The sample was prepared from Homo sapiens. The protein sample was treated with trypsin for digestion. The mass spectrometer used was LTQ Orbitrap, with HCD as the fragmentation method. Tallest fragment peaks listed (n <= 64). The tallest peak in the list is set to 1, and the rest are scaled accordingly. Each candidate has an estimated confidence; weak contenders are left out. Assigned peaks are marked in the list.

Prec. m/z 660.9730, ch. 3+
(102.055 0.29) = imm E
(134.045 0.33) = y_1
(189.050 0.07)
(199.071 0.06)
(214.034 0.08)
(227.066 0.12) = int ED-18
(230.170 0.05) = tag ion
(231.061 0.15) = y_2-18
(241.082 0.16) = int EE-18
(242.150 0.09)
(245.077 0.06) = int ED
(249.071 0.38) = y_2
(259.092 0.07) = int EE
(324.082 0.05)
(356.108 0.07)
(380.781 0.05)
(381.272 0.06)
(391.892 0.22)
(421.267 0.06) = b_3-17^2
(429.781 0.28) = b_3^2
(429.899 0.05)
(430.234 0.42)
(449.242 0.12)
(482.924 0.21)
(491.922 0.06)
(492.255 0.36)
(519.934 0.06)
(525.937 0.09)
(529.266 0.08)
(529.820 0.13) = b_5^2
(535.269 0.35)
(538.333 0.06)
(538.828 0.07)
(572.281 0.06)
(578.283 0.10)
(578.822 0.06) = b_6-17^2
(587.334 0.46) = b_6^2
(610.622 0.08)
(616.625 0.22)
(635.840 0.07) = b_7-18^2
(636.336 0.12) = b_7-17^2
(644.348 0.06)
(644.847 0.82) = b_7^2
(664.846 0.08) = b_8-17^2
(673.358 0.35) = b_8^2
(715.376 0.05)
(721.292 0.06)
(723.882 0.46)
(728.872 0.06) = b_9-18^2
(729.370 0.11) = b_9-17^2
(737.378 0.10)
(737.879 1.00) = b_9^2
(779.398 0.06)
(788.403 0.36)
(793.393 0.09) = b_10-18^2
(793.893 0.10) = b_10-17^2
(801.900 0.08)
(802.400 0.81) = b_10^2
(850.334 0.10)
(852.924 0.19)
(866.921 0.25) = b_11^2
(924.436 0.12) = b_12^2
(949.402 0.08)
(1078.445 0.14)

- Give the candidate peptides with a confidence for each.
  [+229.1629]-K[+229.1629]RDAEDDGEEEDD - secure, 99%

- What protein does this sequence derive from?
  Acidic leucine-rich nuclear phosphoprotein 32 family member E (ANP32E, Q9BTT0), residues 256 to 268.